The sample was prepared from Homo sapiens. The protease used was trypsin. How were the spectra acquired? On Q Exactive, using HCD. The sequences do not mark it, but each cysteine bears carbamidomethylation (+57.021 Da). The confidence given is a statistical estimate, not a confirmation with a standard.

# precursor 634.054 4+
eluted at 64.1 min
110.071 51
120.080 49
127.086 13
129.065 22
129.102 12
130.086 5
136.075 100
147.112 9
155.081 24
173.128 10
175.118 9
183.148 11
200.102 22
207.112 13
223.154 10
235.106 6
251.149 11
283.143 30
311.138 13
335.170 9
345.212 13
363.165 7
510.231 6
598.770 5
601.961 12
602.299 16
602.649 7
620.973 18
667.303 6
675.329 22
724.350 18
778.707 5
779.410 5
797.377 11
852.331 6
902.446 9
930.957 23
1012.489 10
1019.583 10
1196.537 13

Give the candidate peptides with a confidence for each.
GAAYFYGPIFIHPEETEHEPTK
Est. probability: 0.99
Next best: nothing close

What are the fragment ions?
imm H at 110.071; imm F at 120.080; int. GP-CO at 127.086; b2 at 129.065; y1-H2O at 129.102; y1-NH3 at 130.086; imm Y at 136.075; y1 at 147.112; int. GP at 155.081; b3 at 200.102; int. AY-CO at 207.112; int. IH-CO at 223.154; int. AY at 235.106; int. IH at 251.149; int. YF-CO at 283.143; int. YF at 311.138; a4 at 335.170; y3 at 345.212; b4 at 363.165; b5 at 510.231; y10++ at 598.770; y15+++ at 601.961; y15+++ 13C at 602.299; y16+++ at 620.973; y11++ at 667.303; y17+++ at 675.329; y18+++ at 724.350; y19+++ at 778.707; y13++ at 797.377; y15++ at 902.446; y16++ at 930.957; y17++ at 1012.489; y10 at 1196.537

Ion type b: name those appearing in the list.
b2, b3, b4 and b5.

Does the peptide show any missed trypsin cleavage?
Zero.

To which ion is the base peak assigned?
m/z 136.075 is labelled imm Y, which refers to the immonium ion of tyrosine.

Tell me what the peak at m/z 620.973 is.
m/z 620.973 corresponds to y16+++, i.e. the last 16 residues (GPIFIHPEETEHEPTK), charge 3+.